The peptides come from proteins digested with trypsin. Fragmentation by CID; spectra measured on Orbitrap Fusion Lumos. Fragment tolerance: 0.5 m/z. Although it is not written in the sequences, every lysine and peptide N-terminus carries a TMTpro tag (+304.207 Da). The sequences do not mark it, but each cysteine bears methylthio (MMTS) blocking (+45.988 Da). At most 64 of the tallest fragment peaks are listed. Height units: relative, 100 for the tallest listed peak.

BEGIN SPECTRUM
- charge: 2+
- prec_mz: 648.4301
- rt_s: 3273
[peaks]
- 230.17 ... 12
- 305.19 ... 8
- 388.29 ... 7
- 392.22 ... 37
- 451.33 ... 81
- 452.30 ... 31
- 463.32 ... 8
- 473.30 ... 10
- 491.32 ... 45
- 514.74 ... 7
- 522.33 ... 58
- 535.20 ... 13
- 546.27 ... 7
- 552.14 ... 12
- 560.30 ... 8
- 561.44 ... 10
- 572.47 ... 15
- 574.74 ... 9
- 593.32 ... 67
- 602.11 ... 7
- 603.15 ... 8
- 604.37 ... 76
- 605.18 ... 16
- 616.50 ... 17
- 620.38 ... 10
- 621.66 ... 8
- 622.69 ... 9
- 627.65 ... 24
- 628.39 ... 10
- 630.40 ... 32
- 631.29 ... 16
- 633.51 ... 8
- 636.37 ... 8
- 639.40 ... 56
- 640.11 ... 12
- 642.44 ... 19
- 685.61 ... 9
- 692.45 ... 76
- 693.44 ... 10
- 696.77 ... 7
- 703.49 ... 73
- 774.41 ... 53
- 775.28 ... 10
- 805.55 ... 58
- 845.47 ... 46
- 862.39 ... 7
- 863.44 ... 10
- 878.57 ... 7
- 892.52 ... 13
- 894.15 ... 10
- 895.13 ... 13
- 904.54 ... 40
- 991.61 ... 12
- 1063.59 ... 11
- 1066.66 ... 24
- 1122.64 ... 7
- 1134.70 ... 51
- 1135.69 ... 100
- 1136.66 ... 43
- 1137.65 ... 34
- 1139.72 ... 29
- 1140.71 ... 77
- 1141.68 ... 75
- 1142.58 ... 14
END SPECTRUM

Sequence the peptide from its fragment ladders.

The precursor ion (m/z 648.4301, charge 2+) has a neutral mass of 1294.846 Da.

y series, reading in from the C-terminus, initial value water plus a proton (19.018):
y1 451.33: +432.31 = K(+304.21)
y2 522.33: +71.00 = A
y3 593.32: +70.99 = A
y4 692.45: +99.13 = V
y5 805.55: +113.10 = L/I
y6 904.54: +98.99 = V
From the last y ion to the whole peptide (MH+): 391.31 = S with the terminal +304.21

b series (read from the N-terminus; start 1.007, a proton):
b1 392.22: +391.21 = S with the terminal +304.21
b2 491.32: +99.10 = V
b3 604.37: +113.05 = L/I
b4 703.49: +99.12 = V
b5 774.41: +70.92 = A
b6 845.47: +71.06 = A
Mass difference, last b ion to MH+ minus H2O: 432.37 = K(+304.21)

Match: SVIVAAK, calculated mass 1294.847 Da. Note that the steps do not separate L from I.

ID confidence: 0.99
Annotation: 451.33: y1; 604.37: b3; 692.45: y4; 703.49: b4; 593.32: y3; 522.33: y2; 805.55: y5; 639.40: precursor-H2O 2+; 774.41: b5; 845.47: b6; 491.32: b2; 904.54: y6; 392.22: b1; 452.30: y1 13C; 605.18: b3 13C; 693.44: y4 13C; 775.28: b5 13C; 473.30: b2-H2O; 463.32: a2